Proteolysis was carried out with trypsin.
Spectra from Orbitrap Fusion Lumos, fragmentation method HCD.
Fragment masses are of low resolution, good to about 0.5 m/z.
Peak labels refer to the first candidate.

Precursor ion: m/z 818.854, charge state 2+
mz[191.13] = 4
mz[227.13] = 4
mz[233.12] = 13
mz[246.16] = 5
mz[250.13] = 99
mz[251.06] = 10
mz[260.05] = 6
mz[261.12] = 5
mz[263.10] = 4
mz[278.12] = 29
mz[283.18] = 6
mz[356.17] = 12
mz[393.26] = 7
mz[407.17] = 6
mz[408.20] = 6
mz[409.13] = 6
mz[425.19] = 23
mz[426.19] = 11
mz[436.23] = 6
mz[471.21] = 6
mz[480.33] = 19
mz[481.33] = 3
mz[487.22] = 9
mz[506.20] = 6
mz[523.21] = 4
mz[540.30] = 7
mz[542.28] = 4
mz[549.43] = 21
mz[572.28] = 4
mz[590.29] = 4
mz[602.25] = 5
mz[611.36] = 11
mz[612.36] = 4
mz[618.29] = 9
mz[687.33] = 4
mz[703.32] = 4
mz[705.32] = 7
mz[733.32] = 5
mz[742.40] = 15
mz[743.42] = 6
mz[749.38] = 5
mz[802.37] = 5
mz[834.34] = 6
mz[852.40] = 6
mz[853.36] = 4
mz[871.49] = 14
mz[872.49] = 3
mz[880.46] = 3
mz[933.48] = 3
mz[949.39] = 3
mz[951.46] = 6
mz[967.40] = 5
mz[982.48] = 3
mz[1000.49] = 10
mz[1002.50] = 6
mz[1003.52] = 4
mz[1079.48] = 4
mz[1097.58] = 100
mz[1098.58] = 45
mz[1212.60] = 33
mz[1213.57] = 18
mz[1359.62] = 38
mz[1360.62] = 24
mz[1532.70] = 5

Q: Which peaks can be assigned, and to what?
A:
y2 246.16
a2 250.13
b2-H2O 260.05
b2 278.12
y3 393.26
b3-H2O 407.17
b3-NH3 408.20
b3 425.19
y7^2 436.23
y4 480.33
y4 isotope 481.33
b4-NH3 523.21
b4 540.30
y9^2 549.43
y5 611.36
y5 isotope 612.36
y6 742.40
y6 isotope 743.42
b6-NH3 749.38
y7 871.49
y7 isotope 872.49
y8-H2O 982.48
y8 1000.49
y9-H2O 1079.48
y9 1097.58
y9 isotope 1098.58
y10 1212.60
y10 isotope 1213.57
y11 1359.62
y11 isotope 1360.62

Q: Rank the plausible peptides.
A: NYFDPEEMMSFVK [very high, 99%]

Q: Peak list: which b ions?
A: b2, b3 and b4.